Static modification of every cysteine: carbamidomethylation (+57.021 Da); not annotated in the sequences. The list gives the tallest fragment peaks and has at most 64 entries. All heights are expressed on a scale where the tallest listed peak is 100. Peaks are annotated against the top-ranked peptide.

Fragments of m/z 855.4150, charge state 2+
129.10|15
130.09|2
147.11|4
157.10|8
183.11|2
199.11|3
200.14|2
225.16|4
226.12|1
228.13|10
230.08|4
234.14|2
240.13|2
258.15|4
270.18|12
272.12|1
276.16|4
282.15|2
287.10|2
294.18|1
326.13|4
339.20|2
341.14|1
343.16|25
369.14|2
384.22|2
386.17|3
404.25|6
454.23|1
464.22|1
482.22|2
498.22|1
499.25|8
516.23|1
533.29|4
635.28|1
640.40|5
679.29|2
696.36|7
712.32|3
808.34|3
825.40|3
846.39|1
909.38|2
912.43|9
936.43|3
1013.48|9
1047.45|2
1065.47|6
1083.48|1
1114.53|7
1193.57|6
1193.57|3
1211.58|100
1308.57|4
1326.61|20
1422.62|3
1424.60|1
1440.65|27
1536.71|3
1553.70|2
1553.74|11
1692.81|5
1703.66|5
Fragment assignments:
m/z 1211.58: y10+
m/z 1440.65: y12+
m/z 343.16: internal IND
m/z 1326.61: y11+
m/z 129.10: a2+
m/z 270.18: b3+
m/z 1553.74: y13+
m/z 228.13: internal IN
m/z 1013.48: y8+
m/z 912.43: y7+
m/z 157.10: b2+
m/z 499.25: b5+
m/z 1114.53: y9+
m/z 696.36: y5+
m/z 1193.57: y10-H2O+
m/z 404.25: y3+
m/z 533.29: y4+
m/z 258.15: y2-H2O+
m/z 147.11: y1+
m/z 276.16: y2+
m/z 230.08: internal ND
m/z 825.40: y6+
m/z 1536.71: y13-NH3+
m/z 199.11: internal PT
m/z 712.32: y12-NH3++
m/z 130.09: y1-NH3+
m/z 679.29: internal PTTSEY
m/z 200.14: internal IN-CO
m/z 482.22: b5-NH3+
m/z 384.22: b4+
m/z 516.23: internal PTTSE
Peptide call: GVINDPTTSEYEKEK
Estimated probability: 99%
Next best: none found
Mods: none; Precursor mass error: -0.1 ppm; Explained intensity: 80%; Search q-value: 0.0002; Observed mass: 1708.815 Da; Residues whose order the peaks leave open: G1-V2

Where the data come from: The sample derives from Verticillium dahliae JR2. The enzyme used for digestion was trypsin. The peptides were measured on Q Exactive HF. These are deconvoluted peaks, so an ion of higher charge, the precursor included, can appear at its 1+ m/z.